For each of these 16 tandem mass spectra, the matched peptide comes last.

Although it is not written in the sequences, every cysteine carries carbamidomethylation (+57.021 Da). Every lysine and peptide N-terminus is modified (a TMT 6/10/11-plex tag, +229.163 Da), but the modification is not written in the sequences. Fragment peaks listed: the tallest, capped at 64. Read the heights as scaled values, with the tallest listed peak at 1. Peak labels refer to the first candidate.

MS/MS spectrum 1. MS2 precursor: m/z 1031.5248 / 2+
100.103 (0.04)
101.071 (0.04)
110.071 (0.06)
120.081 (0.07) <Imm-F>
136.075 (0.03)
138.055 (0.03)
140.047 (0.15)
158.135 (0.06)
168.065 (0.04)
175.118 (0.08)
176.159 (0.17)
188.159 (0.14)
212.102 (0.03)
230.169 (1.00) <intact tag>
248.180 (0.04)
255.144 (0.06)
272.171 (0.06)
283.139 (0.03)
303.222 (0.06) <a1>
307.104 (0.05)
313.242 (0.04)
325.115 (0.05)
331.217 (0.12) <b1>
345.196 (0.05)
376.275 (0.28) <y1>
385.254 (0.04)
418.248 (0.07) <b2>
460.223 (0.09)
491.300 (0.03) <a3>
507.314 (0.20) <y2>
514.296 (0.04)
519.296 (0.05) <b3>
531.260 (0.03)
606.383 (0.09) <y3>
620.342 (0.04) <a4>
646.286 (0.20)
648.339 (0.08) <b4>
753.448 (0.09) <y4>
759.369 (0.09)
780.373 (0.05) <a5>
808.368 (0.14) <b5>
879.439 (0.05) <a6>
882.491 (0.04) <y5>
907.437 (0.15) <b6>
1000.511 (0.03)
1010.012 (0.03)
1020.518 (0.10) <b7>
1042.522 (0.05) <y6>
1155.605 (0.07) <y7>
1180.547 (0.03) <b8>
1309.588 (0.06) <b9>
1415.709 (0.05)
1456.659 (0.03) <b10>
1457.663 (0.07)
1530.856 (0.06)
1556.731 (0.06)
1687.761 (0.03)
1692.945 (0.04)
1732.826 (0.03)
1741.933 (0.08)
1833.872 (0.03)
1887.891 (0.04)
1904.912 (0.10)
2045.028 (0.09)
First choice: TSTECVLCEFVMK 99%

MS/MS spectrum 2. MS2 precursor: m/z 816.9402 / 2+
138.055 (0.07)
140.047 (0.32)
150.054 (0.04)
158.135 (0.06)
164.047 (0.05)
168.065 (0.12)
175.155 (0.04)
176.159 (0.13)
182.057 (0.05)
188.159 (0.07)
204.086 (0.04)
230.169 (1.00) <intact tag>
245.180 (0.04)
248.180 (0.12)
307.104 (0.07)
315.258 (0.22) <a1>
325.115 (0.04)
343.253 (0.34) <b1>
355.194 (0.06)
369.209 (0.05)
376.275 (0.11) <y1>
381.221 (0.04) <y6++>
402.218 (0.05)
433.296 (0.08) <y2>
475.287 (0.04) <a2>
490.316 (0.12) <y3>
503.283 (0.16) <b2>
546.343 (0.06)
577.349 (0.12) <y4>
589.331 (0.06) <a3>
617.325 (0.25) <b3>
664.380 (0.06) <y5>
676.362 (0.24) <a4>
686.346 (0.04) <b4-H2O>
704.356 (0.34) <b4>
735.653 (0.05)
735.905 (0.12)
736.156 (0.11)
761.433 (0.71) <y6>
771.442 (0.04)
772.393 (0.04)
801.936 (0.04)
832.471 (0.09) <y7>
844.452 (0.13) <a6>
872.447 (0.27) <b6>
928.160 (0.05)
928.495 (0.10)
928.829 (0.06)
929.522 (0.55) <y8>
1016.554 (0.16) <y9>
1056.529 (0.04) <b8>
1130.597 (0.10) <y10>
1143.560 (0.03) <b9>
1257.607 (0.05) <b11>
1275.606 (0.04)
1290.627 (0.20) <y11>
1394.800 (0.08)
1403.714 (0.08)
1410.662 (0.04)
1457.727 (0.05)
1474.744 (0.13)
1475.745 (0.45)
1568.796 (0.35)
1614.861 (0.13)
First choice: ICNSPAPSSGGK 99%

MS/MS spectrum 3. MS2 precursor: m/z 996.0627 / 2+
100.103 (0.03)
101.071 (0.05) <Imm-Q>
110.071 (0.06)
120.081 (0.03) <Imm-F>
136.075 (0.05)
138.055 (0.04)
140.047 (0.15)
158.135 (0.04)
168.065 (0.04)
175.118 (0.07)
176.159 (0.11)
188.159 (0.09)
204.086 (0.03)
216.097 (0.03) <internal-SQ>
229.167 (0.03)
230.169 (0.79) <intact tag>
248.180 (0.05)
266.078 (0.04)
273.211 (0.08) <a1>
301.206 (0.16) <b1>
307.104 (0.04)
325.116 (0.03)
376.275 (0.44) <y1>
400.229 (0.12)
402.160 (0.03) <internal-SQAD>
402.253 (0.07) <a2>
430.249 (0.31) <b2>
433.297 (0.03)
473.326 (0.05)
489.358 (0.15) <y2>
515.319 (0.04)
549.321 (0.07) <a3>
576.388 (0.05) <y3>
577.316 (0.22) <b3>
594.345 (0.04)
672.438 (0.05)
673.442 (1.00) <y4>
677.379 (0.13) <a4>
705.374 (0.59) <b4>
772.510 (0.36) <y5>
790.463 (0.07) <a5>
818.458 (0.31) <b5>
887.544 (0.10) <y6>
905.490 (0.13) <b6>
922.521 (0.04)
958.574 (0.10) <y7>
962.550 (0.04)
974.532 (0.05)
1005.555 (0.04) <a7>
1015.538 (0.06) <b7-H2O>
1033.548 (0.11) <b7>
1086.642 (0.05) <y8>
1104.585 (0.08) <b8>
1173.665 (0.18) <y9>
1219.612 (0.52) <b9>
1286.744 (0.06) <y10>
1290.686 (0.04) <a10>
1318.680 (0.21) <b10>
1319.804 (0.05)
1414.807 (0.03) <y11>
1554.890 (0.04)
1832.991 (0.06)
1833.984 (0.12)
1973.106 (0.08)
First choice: AEFQISQADVPSLK 99%

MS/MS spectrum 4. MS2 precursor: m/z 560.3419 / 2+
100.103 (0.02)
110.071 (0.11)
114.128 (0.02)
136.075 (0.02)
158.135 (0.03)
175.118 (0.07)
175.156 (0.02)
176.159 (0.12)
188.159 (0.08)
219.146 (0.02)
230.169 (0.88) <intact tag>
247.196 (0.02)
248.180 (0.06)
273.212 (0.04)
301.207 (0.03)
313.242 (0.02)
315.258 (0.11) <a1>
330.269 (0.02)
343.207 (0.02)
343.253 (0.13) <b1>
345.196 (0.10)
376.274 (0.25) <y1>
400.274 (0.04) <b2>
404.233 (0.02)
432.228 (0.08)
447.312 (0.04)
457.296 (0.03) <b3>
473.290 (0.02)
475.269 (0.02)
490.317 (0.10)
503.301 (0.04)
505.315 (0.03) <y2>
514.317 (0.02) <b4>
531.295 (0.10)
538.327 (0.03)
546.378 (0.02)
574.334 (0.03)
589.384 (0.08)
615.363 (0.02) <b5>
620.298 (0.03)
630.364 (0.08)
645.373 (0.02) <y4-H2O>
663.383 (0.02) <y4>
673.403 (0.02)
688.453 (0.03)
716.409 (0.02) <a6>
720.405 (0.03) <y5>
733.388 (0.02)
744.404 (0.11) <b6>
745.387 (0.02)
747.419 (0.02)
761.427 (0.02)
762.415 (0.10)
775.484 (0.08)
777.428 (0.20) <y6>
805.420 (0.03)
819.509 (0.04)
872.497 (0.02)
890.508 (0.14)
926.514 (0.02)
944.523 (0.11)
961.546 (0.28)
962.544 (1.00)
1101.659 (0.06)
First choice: LGGGTEK 99%

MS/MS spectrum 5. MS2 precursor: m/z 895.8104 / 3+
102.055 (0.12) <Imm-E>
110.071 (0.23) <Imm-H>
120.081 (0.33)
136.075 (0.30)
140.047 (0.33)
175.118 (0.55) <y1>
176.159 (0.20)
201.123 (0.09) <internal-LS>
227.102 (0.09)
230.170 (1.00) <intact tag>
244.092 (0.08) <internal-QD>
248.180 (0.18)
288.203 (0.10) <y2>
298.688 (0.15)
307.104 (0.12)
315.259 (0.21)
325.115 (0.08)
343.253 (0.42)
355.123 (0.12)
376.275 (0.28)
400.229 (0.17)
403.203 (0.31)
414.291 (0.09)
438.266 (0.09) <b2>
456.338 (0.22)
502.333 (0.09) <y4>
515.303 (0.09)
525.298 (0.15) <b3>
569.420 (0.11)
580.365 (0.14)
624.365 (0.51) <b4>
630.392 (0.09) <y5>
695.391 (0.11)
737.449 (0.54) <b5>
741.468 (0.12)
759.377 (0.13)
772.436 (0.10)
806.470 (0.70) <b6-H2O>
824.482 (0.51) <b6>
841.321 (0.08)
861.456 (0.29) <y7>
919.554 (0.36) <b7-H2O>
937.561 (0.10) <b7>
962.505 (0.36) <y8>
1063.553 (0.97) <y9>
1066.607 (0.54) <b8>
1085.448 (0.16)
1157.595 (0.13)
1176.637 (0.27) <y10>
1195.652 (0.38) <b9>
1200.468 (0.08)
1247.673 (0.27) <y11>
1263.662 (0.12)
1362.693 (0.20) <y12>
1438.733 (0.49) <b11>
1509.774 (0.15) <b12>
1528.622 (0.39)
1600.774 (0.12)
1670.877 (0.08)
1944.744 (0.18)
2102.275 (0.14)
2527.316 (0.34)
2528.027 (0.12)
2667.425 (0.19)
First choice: AHSVLSLEEQDAITTCAQTLLR 99%

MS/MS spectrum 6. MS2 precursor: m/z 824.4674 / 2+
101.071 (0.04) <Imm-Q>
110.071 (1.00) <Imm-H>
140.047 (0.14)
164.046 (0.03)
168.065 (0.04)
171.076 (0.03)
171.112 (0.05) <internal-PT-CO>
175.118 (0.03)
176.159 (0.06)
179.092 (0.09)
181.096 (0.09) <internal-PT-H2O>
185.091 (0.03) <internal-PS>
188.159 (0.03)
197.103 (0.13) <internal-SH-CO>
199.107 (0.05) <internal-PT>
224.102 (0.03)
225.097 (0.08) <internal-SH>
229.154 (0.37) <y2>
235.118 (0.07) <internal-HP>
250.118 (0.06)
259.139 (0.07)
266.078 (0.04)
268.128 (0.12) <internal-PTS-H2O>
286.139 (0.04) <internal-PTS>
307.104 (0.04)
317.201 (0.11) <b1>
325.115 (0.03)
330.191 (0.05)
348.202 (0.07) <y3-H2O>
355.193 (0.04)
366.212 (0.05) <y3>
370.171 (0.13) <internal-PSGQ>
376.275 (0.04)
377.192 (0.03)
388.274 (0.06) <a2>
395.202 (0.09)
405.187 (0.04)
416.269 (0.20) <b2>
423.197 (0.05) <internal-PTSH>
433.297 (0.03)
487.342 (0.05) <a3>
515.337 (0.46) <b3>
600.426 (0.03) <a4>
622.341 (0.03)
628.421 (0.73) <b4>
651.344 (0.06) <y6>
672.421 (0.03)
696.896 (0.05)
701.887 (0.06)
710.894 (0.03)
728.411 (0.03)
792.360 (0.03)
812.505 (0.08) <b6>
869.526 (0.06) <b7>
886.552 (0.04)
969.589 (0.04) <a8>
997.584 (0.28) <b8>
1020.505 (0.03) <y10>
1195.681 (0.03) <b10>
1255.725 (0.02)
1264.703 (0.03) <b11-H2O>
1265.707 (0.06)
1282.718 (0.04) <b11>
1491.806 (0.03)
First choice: SVVLPSGQPTSHPI 99%

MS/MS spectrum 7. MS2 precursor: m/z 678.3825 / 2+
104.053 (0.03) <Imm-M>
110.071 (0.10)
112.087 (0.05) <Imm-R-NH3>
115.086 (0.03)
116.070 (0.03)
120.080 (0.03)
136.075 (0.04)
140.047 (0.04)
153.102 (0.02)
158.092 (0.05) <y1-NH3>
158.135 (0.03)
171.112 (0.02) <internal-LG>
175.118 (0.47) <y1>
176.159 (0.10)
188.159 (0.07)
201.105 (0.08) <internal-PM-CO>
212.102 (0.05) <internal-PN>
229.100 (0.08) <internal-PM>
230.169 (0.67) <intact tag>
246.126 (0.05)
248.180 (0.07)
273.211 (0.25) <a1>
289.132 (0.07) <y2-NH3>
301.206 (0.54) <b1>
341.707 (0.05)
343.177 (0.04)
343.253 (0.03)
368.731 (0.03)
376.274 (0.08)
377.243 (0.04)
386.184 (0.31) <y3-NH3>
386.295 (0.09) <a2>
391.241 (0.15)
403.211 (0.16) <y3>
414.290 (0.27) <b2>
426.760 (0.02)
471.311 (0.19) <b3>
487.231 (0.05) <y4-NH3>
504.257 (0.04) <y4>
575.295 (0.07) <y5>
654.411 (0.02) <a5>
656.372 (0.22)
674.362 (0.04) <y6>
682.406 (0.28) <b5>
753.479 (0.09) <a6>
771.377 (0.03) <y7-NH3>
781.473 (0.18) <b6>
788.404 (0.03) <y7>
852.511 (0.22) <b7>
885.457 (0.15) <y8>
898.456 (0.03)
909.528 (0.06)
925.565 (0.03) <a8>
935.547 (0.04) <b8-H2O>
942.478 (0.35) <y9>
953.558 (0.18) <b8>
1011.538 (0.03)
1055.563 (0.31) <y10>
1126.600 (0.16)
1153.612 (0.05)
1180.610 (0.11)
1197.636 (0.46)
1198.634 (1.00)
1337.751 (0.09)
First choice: ALGPNVATPMR 90%

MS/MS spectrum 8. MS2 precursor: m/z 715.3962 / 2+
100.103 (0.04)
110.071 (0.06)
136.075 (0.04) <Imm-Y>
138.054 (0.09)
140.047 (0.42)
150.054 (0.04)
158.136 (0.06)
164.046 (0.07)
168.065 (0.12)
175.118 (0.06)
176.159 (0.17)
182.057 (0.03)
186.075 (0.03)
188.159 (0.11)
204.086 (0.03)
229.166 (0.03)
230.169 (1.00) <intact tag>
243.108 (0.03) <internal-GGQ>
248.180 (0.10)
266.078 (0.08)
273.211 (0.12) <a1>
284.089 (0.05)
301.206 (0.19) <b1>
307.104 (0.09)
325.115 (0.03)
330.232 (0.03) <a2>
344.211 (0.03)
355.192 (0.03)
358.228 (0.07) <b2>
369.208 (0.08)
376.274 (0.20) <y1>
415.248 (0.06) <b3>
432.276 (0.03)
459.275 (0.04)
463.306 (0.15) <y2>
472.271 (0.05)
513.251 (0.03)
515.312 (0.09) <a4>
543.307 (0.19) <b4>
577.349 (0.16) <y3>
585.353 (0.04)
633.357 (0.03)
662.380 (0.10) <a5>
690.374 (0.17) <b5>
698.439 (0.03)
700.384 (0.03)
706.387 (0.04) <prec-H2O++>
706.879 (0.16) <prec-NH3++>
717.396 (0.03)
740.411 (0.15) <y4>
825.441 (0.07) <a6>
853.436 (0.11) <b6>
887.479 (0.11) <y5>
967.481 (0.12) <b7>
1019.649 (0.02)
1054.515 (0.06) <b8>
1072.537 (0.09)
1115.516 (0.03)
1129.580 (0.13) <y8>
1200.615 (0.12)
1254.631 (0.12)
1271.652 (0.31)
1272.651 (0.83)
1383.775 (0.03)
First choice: AGGQFYNSK 99%

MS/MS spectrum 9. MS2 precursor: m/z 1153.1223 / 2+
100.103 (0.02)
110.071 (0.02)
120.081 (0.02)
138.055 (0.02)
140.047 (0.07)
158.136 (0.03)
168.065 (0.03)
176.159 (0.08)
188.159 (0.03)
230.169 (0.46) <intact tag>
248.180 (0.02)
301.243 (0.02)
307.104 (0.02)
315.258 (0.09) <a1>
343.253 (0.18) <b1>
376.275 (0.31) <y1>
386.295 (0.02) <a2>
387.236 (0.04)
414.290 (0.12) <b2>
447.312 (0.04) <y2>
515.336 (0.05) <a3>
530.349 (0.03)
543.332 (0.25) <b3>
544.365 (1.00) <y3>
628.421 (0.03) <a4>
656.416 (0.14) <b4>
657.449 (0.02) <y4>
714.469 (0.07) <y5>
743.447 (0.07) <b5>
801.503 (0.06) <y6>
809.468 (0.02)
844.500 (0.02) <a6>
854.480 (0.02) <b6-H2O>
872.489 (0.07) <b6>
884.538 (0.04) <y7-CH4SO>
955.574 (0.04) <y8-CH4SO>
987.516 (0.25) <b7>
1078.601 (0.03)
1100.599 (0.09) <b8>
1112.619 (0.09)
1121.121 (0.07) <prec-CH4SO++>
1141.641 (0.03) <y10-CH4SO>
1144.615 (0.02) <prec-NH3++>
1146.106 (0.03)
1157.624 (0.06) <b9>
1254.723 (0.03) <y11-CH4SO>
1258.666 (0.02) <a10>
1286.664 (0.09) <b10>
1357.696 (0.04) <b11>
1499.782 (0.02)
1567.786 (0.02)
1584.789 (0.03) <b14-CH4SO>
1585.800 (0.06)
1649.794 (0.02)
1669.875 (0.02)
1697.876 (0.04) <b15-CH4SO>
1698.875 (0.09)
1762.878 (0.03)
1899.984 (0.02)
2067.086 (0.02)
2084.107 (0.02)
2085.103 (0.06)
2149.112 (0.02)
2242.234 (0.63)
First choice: LAELSEDLGEAM(+15.99)SGIPAK 99%

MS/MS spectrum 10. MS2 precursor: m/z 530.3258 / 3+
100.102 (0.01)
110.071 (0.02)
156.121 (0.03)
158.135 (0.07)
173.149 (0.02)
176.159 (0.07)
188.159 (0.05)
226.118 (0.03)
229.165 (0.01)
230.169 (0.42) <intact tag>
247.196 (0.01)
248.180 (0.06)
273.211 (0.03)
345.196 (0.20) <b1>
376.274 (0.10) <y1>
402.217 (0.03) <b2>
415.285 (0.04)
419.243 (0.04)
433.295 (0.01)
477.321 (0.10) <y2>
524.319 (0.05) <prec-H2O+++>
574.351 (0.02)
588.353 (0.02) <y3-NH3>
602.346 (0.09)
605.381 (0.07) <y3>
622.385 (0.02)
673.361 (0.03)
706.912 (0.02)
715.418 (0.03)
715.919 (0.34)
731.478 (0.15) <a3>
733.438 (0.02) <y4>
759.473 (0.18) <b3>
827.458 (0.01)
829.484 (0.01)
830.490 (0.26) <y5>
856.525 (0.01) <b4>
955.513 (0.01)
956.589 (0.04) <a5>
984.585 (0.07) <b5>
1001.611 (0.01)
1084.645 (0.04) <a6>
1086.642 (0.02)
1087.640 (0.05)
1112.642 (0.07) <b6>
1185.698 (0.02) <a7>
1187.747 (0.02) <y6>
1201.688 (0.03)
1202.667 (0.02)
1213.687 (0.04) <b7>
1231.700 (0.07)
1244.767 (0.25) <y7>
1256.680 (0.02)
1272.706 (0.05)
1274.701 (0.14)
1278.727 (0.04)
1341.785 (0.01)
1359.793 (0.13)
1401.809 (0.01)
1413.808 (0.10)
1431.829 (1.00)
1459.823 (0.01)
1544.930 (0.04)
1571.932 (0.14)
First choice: DGKPQQTK 99%

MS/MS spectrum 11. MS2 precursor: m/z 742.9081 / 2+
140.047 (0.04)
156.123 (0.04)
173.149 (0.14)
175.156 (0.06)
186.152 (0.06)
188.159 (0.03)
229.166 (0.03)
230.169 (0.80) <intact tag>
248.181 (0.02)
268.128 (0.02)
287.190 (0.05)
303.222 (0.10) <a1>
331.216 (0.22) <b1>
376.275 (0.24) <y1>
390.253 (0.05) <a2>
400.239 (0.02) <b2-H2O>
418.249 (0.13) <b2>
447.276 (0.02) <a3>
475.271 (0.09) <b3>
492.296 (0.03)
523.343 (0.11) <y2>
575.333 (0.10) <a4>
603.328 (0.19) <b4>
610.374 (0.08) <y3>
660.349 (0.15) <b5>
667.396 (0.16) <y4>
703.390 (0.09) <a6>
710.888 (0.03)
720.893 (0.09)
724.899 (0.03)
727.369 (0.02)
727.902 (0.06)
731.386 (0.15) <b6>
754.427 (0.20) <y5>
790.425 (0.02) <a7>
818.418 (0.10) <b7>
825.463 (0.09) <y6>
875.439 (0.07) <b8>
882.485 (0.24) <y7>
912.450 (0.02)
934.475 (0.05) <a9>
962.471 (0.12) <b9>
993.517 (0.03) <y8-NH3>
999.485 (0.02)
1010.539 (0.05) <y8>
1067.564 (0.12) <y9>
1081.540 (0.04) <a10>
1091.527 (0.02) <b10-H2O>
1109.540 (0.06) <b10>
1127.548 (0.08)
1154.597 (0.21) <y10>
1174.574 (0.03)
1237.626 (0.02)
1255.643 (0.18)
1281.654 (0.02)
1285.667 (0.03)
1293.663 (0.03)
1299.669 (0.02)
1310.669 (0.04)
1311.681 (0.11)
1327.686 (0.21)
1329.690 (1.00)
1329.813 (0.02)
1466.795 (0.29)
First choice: TSGQGASGSFK 99%

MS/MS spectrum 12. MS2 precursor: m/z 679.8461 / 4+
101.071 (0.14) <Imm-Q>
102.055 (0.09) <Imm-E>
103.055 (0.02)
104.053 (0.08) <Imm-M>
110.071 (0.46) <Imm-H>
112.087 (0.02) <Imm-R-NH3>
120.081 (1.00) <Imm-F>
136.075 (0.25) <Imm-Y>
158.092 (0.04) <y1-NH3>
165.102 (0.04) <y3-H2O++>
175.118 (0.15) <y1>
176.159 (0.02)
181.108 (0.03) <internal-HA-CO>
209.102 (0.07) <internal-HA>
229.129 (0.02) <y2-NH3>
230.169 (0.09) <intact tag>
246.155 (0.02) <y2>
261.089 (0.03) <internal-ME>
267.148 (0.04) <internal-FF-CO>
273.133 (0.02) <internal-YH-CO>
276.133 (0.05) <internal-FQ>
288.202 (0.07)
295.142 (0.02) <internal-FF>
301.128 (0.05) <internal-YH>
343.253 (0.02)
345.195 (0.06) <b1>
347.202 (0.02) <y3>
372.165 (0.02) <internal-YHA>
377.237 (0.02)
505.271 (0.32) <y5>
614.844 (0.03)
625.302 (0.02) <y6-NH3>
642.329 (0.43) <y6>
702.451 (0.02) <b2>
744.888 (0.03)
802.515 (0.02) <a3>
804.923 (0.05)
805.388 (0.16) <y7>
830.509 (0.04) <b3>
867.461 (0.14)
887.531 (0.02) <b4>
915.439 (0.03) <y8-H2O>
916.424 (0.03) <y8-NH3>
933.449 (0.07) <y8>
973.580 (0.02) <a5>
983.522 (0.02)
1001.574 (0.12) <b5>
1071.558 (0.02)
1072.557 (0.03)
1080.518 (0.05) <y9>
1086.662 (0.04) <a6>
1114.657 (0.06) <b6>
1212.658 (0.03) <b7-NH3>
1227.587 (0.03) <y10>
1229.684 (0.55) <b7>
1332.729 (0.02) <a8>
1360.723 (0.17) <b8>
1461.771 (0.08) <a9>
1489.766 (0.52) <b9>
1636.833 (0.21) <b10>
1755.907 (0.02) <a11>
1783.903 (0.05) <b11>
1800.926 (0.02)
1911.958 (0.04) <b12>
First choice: DKQGNLDMEFFQYHASTAR 99%

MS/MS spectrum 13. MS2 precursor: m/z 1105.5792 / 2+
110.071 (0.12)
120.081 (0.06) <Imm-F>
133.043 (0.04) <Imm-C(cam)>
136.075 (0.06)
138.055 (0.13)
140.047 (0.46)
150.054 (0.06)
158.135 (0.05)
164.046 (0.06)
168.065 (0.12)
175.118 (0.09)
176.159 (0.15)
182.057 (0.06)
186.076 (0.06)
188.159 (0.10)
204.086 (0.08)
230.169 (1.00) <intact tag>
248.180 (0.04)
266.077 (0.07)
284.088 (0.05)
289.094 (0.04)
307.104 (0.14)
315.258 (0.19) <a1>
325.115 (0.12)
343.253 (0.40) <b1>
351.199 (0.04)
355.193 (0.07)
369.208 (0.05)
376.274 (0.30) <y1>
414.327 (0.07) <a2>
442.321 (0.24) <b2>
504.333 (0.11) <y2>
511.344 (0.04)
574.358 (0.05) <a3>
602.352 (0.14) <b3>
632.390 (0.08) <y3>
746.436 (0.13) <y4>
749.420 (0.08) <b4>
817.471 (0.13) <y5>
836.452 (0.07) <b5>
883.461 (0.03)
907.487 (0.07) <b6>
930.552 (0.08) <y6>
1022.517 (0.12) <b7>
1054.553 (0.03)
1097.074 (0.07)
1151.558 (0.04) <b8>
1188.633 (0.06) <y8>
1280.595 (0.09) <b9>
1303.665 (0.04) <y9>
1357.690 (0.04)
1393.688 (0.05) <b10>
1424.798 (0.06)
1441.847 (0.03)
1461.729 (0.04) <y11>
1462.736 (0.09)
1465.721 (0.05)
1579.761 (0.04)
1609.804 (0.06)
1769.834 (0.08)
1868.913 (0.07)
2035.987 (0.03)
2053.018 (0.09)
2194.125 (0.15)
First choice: LVCFSADEEIANQQK 99%

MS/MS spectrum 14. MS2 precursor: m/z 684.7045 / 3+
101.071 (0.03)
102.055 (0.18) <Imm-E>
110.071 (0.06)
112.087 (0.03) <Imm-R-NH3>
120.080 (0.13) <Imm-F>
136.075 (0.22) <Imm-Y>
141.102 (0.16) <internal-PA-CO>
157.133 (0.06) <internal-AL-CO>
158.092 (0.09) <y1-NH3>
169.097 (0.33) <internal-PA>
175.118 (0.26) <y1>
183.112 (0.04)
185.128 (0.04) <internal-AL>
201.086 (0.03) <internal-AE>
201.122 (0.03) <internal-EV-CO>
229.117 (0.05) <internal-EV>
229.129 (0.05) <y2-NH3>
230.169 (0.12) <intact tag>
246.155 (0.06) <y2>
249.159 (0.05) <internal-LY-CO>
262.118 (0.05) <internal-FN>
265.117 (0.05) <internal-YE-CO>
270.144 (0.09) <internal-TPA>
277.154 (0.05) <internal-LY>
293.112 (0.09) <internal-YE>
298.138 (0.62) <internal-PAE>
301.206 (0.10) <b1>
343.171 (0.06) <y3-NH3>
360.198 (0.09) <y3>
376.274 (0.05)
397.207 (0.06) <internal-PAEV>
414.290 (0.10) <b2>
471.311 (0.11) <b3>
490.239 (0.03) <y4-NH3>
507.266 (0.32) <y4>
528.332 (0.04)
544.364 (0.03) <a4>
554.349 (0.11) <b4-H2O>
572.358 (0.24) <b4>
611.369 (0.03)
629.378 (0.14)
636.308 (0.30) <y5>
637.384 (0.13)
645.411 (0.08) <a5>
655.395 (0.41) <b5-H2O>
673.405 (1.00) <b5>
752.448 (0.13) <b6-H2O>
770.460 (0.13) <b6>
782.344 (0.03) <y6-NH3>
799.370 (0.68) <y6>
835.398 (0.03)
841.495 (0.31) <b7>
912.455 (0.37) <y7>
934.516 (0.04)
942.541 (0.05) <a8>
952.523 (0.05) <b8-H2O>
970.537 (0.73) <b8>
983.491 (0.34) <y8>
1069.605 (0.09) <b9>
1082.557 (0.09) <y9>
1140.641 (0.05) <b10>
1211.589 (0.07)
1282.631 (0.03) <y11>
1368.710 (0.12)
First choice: ALGTTPAEVALYEFNAR 99%

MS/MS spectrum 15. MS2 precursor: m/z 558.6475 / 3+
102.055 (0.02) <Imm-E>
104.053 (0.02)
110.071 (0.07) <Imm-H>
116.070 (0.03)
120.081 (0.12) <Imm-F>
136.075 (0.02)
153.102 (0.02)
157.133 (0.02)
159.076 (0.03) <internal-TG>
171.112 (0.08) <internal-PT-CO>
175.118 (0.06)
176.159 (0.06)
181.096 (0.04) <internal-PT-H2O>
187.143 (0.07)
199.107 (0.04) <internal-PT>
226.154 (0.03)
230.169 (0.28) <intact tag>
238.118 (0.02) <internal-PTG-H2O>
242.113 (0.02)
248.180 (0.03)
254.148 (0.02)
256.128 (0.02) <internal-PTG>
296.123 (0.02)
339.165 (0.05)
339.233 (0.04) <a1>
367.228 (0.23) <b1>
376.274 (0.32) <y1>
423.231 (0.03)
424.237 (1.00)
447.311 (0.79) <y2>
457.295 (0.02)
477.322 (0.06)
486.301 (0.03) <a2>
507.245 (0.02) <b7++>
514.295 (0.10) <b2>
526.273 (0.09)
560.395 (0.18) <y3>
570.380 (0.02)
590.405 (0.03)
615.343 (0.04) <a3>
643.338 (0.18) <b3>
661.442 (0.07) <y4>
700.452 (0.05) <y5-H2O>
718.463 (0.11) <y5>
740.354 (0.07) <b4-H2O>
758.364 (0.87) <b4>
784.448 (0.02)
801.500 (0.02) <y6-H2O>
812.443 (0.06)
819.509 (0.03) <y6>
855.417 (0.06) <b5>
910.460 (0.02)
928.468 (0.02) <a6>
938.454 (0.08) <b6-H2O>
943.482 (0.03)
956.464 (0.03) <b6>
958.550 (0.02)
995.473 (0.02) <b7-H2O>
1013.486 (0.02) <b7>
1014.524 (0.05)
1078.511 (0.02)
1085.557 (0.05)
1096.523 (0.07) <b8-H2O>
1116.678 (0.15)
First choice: HFEDPTGTIAK 99%

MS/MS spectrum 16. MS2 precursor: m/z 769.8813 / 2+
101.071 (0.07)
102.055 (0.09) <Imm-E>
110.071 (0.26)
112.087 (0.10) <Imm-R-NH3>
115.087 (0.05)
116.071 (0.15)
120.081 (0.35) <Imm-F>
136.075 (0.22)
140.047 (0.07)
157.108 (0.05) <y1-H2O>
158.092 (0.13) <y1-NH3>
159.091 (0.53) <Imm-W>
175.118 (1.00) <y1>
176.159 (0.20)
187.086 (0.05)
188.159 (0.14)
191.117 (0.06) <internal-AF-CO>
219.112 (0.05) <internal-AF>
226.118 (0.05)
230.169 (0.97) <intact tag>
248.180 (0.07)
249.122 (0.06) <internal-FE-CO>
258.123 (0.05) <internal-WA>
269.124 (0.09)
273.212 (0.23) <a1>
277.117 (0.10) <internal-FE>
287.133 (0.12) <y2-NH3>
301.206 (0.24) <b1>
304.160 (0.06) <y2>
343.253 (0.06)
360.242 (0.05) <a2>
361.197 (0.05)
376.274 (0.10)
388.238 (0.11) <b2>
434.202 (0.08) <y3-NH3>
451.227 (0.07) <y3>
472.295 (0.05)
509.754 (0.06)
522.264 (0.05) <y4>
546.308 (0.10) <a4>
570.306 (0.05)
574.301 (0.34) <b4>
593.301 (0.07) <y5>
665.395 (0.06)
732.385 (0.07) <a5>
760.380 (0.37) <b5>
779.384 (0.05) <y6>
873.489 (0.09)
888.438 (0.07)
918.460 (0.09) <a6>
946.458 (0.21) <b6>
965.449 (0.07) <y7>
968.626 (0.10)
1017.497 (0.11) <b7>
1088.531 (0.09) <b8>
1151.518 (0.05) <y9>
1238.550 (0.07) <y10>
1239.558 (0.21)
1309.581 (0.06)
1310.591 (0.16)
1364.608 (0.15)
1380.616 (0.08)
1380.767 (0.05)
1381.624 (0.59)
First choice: ASGEWWAAFER 99%

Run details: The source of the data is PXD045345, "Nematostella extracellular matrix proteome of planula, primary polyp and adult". The specimen is from Nematostella vectensis. Peptides were generated by digestion with trypsin. What were the spectra measured on? Q Exactive.